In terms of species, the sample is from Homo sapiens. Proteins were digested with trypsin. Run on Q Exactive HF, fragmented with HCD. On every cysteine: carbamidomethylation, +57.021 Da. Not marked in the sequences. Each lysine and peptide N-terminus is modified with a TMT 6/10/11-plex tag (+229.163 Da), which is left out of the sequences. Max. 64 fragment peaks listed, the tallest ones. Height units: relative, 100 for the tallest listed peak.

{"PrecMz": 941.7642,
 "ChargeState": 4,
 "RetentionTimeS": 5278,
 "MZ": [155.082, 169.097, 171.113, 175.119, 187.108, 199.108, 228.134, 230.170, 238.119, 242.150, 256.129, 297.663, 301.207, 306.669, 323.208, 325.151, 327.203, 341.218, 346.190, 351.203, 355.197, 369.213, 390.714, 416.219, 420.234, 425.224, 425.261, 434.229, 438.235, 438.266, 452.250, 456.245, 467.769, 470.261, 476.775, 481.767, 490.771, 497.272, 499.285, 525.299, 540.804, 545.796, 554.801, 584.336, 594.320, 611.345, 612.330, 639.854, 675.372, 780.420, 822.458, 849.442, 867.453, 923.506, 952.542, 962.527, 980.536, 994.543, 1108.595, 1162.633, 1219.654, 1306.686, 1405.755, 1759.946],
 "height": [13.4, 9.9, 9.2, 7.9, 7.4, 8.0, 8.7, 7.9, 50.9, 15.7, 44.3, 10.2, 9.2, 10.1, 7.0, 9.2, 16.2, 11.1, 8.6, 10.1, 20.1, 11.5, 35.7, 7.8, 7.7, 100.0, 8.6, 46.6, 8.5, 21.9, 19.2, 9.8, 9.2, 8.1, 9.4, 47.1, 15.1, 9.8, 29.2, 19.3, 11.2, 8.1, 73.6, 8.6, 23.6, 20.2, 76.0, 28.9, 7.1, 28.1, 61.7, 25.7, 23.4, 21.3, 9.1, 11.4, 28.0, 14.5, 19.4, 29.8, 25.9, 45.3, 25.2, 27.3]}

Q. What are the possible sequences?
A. AHSSPASLQLGAVSPGTLTPTGVVSGPAATPTAQHLR - 99%

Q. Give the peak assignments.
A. 175.12 y1+ | 425.26 y3+ | 822.46 y7+ | 923.51 y8+ | 994.54 y9+ | 1162.63 y11+ | 1219.65 y12+ | 1306.69 y13+ | 1405.76 y14+ | 1759.95 y18+ | 301.21 b1+ | 438.27 b2+ | 525.30 b3+ | 612.33 b4+ | 306.67 b4++ | 355.20 b5++ | 780.42 b6+ | 390.71 b6++ | 867.45 b7+ | 434.23 b7++ | 980.54 b8+ | 490.77 b8++ | 1108.60 b9+ | 554.80 b9++ | 611.35 b10++ | 639.85 b11++ | 675.37 b12++ | 594.32 b4-H2O+ | 297.66 b4-H2O++ | 346.19 b5-H2O++ | 849.44 b7-H2O+ | 425.22 b7-H2O++ | 962.53 b8-H2O+ | 481.77 b8-H2O++ | 545.80 b9-H2O++ | 584.34 a4+ | 952.54 a8+ | 155.08 int PG | 169.10 int PA | 171.11 int LG | 187.11 int VS | 199.11 int TP | 228.13 int GAV | 238.12 int SPA-H2O | 242.15 int LQ | 256.13 int SPA | 341.22 int LGAV | 369.21 int PASL | 438.24 int PAATP | 470.26 int PGTLT | 497.27 int PASLQ | 230.17 whole tag

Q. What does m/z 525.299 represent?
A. At m/z 525.299 the ion is b3+, which denotes the first 3 residues (AHS), charge 1+.

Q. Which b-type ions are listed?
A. b1, b2, b3, b4, b5, b6, b7, b8, b9, b10, b11 and b12.

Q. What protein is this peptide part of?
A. Transcriptional coactivator YAP1 (YAP1, P46937), residues 125 to 161.

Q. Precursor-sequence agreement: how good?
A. Theoretical m/z = 941.7628, thus error = +1.5 ppm.